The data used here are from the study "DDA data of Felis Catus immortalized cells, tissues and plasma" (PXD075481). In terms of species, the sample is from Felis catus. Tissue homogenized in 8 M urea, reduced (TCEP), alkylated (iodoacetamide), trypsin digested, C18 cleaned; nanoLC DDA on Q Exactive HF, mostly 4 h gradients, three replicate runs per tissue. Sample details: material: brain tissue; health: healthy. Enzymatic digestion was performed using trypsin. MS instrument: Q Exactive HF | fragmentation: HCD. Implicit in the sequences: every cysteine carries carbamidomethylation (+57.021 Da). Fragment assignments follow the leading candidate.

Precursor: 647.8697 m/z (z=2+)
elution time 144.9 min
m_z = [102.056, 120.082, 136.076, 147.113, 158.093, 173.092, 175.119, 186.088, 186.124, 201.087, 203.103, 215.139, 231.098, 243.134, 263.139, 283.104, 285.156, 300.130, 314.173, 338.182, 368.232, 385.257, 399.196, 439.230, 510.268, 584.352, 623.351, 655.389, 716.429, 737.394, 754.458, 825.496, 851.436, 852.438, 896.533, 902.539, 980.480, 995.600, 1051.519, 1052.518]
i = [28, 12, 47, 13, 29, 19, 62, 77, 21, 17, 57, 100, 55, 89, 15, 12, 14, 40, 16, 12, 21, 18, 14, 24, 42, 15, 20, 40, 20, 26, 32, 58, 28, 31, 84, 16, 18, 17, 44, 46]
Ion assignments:
| m/z | ion |
|---|---|
| 158.093 | a2+ |
| 175.119 | y1+ |
| 186.088 | b2+ |
| 283.104 | b3-NH3+ |
| 285.156 | internal-ANV |
| 300.130 | b3+ |
| 368.232 | y3-NH3+ |
| 385.257 | y3+ |
| 399.196 | b4+ |
| 584.352 | y5+ |
| 655.389 | y6+ |
| 754.458 | y7+ |
| 825.496 | y8+ |
| 896.533 | y9+ |
| 995.600 | y10+ |
Hits:
  NANVAAVAAQPLR (0.99)
Modifications: none | Precursor error: +7.3 ppm | Intensity explained: 40% | Bonds covered: 9 of 12 | Protein match: Apolipoprotein E (NOP53, A0ABI7Y5R7) | Precursor neutral mass: 1293.725 Da | Residues the ladder does not order: N1-A2, A9-Q10, P11-L12
Probably co-isolated: LEAENNLATYR [z=2] - b2+ 243.134, b3+ 314.173, y2+ 338.182, y3+ 439.230, y4+ 510.268, y5+ 623.351, y6+ 737.394, y7+ 851.436, y8+ 980.480, y9+ 1051.519